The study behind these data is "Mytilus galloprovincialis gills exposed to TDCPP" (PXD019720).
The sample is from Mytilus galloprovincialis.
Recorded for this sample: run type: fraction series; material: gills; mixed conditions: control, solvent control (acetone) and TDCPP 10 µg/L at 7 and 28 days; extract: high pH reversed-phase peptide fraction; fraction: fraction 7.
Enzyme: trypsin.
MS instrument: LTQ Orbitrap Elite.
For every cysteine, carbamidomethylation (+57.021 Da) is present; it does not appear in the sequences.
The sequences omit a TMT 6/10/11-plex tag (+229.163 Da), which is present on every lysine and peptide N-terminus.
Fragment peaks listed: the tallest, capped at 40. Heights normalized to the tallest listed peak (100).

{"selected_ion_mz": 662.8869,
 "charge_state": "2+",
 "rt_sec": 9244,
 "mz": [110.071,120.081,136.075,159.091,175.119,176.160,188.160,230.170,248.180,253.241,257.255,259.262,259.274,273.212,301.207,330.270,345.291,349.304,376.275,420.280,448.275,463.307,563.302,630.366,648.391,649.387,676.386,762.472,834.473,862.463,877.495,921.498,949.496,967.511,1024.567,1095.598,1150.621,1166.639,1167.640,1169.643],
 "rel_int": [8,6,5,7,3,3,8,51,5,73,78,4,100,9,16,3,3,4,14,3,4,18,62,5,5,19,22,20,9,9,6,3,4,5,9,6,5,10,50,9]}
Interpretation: AFDLWSK
Certainty: almost certain, 99%
Mods: only the fixed ones
Elemental formula: C58[13C]8H99N11[15N]2O15
Theoretical neutral mass: 1323.7593 Da
Mass error: -0.0 ppm
Matched intensity: 43%
Bonds covered: 6 of 6
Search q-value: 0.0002
Measured neutral mass: 1323.759 Da
Residues whose order the peaks leave open: none
Fragment assignments: [(120.081, "imm F"), (159.091, "imm W"), (230.170, "tag ion"), (273.212, "a1"), (301.207, "b1"), (376.275, "y1"), (420.280, "a2"), (448.275, "b2"), (463.307, "y2"), (563.302, "b3"), (648.391, "a4"), (649.387, "y3"), (676.386, "b4"), (762.472, "y4"), (834.473, "a5"), (862.463, "b5"), (877.495, "y5"), (921.498, "a6"), (949.496, "b6"), (1024.567, "y6")]